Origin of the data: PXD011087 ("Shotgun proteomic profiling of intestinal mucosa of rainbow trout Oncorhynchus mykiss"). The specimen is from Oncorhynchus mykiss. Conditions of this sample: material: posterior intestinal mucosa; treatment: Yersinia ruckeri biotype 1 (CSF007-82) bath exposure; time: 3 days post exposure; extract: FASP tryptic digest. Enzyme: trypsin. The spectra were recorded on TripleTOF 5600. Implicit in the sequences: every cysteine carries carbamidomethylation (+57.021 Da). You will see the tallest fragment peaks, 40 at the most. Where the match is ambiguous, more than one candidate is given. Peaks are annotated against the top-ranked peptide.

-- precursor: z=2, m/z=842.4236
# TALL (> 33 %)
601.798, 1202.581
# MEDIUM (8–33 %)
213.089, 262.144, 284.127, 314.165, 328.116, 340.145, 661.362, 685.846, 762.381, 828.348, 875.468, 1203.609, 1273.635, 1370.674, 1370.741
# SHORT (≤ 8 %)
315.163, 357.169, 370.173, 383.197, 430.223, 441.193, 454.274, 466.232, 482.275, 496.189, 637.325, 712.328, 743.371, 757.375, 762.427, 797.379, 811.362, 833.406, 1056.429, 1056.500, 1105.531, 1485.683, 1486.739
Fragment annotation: 262.144 [y2 +DK]; 661.362 [y6]; 875.468 [y8 +LT]; 1105.531 [y10 +DD]; 1202.581 [y11 +P]; 601.798 [y11++]; 1273.635 [y12 +A]; 637.325 [y12++]; 1370.674 [y13 +P]; 685.846 [y13++]; 1485.683 [y14 +D]; 743.371 [y14++]; 314.165 [b3 +VVD]; 833.406 [parent-H2O++]; 213.089 [int. DP]; 328.116 [int. PDD]
Assignment: VVDPAPDDLTSQALDK - 99%
Modifications: none
Calculated monoisotopic mass: 1682.8363 Da
Precursor mass error: -2.2 ppm
Explained intensity: 62%
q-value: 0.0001